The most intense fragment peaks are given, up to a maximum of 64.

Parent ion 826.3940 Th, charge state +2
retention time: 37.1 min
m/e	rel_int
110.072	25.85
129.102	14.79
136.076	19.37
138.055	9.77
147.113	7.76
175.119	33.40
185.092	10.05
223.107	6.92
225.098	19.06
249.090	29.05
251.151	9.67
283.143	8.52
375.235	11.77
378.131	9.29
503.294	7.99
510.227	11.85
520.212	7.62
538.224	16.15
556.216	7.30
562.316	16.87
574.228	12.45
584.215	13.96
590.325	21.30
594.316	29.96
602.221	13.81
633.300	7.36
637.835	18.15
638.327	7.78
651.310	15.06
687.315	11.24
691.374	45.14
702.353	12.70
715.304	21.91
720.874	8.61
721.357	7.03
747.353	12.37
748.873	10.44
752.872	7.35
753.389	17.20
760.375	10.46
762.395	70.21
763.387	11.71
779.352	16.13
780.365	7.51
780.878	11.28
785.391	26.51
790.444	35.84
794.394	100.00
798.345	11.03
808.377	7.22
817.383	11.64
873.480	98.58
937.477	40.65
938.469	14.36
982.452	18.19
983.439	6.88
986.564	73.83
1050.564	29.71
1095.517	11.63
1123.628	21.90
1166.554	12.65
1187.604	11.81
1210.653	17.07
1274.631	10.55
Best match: M[+15.9949]TESHLM[+15.9949]VTSQSLR
Probability correct: 99%
Mods: oxidation on M1 and oxidation on M7; Matched intensity: 68%; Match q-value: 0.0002; Protein: DCC-interacting protein 13-beta (APPL2, Q8NEU8); Location: 532-545; Organism: Homo sapiens; Order not fixed by the main ion series: S12-L13
Fragment assignments:
- 110.072: immonium H
- 175.119: y1
- 185.092: b2-64
- 249.090: b2
- 375.235: y3
- 378.131: b3
- 503.294: y4
- 538.224: b5-64
- 562.316: y10-64^2
- 574.228: a5
- 584.215: b5-18
- 590.325: y5
- 594.316: y10^2
- 602.221: b5
- 637.835: y11^2
- 651.310: b6-64
- 687.315: a6
- 691.374: y6
- 702.353: y12^2
- 715.304: b6
- 720.874: y13-64^2
- 752.872: y13^2
- 790.444: y7
- 794.394: prec-64^2
- 798.345: b7-64
- 817.383: prec-18^2
- 873.480: y8-64
- 937.477: y8
- 986.564: y9-64
- 1050.564: y9
- 1123.628: y10-64
- 1187.604: y10
- 1210.653: y11-64
- 1274.631: y11

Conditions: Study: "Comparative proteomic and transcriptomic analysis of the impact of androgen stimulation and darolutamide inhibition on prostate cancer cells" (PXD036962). This sample is of Homo sapiens origin. Sample conditions: strain: VCaP; material: prostate cancer cell line. Cleavage enzyme: trypsin. Acquired on Q Exactive Plus with HCD.